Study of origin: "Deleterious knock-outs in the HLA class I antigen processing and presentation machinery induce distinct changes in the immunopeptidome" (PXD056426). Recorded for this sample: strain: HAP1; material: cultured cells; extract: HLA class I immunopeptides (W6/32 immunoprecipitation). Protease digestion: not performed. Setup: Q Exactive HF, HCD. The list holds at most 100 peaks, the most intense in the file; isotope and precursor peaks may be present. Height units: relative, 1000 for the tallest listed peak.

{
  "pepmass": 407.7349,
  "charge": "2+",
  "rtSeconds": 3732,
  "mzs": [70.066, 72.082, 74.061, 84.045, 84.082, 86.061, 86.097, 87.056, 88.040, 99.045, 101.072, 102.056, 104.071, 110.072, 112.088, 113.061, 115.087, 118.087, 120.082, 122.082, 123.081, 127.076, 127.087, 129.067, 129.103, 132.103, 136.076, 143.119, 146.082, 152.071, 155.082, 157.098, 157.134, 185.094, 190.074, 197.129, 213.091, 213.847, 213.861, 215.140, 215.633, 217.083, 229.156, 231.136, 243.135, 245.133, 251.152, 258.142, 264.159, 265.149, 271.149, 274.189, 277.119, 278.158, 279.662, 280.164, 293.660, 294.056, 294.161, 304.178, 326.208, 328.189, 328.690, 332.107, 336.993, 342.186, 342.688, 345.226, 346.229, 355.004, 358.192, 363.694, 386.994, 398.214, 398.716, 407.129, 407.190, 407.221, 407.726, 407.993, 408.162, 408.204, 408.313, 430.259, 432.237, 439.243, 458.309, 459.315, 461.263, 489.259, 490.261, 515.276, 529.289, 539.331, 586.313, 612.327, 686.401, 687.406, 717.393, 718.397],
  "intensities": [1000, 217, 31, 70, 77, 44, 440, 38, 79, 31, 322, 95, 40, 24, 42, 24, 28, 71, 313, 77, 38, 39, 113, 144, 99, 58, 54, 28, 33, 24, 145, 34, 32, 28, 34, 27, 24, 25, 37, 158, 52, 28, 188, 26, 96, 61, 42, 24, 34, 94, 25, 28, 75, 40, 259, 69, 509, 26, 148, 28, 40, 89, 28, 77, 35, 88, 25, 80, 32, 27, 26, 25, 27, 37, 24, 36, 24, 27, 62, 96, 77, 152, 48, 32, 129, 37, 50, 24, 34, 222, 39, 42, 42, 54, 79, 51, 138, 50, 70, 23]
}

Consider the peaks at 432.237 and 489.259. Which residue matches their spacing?
The interval measures 57.022 and matches glycine (G), residue mass 57.021.

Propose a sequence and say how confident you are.
GAFRGPPL, probability 98%

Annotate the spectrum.
- 132.103: y1 +L
- 229.156: y2 +P
- 326.208: y3 +P
- 539.331: y5 +RG
- 686.401: y6 +F
- 129.067: b2 +GA
- 432.237: b4 +FR
- 489.259: b5 +G
- 245.133: b5++
- 586.313: b6 +P
- 293.660: b6++
- 342.186: b7++ +P
- 101.072: a2
- 461.263: a5
- 127.087: internal GP-CO
- 155.082: internal GP
- 304.178: internal FR
- 70.066: imm. P
- 86.097: imm. L/I
- 112.088: imm. R-NH3
- 120.082: imm. F
- 294.161: b6++ M+1
- 342.688: b7++ M+1
- 490.261: b5 M+1
- 687.406: y6 M+1